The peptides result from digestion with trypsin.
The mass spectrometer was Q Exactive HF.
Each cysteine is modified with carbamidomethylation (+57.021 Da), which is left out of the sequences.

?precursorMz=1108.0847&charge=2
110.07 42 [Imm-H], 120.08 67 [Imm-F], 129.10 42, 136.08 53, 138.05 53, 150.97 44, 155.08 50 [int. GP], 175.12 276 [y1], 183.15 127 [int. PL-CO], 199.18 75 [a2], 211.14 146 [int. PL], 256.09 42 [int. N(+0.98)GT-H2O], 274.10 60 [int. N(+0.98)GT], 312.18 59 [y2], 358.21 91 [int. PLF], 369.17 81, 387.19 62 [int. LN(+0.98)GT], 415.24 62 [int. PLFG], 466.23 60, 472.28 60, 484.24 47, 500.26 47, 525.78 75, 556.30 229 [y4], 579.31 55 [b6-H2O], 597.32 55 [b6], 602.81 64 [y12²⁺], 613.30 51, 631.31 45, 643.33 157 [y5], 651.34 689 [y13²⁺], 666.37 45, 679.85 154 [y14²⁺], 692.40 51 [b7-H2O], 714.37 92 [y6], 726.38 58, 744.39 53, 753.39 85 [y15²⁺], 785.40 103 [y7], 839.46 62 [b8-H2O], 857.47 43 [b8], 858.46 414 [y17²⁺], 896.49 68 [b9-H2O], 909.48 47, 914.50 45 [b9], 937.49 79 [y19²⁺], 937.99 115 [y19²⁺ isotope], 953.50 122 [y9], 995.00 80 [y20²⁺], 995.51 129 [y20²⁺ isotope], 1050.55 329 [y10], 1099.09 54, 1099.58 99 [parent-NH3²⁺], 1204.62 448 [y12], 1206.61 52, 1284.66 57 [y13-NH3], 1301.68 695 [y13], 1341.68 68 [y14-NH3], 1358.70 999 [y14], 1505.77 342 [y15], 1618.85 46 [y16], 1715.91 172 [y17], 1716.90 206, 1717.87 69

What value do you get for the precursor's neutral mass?
Take the m/z, subtract 1.00728, multiply what remains by 2, and you get 2214.155 Da.

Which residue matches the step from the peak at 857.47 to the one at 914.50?
The gap is 57.03, which matches glycine (G), residue mass 57.02.

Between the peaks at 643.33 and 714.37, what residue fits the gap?
The spacing comes out at 71.04. That corresponds to alanine (A), residue mass 71.04.

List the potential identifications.
LLN(+0.98)GTPLFGPPGPPAAASPFHR
Assignment confidence: 95%
Alternative assignments: none in contention

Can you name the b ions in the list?
b6, b8 and b9.

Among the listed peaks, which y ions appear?
y1, y2, y4, y5, y6, y7, y9, y10, y12, y13, y14, y15, y16, y17, y19 and y20.

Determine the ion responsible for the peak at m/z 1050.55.
It is y10 at m/z 1050.55: the last 10 residues (PPAAASPFHR), charge 1+.

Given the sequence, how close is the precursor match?
The mass error is -1.7 ppm, as the calculated m/z is 1108.0866.